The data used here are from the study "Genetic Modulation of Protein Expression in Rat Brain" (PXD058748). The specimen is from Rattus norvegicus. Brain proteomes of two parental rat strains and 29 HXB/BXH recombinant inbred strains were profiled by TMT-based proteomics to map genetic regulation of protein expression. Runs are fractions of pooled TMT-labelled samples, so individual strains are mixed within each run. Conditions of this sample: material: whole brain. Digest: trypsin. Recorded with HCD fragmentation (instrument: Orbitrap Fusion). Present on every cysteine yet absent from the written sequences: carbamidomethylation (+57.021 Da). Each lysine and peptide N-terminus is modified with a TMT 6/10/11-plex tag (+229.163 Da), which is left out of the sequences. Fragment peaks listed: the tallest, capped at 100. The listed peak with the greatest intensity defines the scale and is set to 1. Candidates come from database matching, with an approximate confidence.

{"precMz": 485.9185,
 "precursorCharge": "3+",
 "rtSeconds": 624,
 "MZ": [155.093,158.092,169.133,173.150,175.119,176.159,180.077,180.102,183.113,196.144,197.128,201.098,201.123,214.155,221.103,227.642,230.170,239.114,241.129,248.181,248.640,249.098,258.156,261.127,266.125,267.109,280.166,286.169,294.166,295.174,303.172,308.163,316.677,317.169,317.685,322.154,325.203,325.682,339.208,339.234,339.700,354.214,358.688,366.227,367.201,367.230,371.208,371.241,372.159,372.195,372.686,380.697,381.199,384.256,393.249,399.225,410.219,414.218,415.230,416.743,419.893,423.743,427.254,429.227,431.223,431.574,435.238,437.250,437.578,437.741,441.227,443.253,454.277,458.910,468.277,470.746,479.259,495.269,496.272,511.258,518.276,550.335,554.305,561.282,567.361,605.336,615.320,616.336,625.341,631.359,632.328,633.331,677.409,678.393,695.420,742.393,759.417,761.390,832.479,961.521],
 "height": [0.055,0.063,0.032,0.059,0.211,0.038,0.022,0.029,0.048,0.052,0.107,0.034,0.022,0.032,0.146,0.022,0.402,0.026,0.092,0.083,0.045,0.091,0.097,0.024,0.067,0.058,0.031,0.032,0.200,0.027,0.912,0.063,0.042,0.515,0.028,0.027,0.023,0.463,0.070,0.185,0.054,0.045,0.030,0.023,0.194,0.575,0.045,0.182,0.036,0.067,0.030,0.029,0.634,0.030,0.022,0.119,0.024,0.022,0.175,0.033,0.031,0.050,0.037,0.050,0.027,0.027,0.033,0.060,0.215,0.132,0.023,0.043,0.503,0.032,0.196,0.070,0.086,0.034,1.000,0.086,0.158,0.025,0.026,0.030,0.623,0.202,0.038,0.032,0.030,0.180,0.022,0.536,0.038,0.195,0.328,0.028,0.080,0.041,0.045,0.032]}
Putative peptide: HEHQLM(ox)LM(ox)R
Certainty: 99%
PTMs: oxidation on M6 and oxidation on M8; Chemical formula: C58[13C]4H103N18[15N]O17S2; Precursor error: +0.8 ppm; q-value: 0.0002; Protein match: Paraspeckle component 1 (Pspc1, Q4KLH4); Protein positions: 312-320; Protein's organism: Rattus norvegicus
Peak identities: {"158.092": "y1-NH3", "175.119": "y1", "230.170": "tag ion", "248.640": "b2^2", "258.156": "y2-CH4SO", "308.163": "b3-H2O^2", "317.169": "b3^2", "322.154": "y2", "339.234": "a1", "367.230": "b1", "371.241": "y3-CH4SO", "372.195": "b4-H2O^2", "372.686": "b4-NH3^2", "381.199": "b4^2", "429.227": "b5-NH3^2", "435.238": "y3", "437.741": "b5^2", "468.277": "a2", "496.272": "b2", "511.258": "b6^2", "518.276": "y4-CH4SO", "605.336": "a3", "615.320": "b3-H2O", "631.359": "y5-CH4SO", "633.331": "b3", "759.417": "y6-CH4SO", "761.390": "b4"}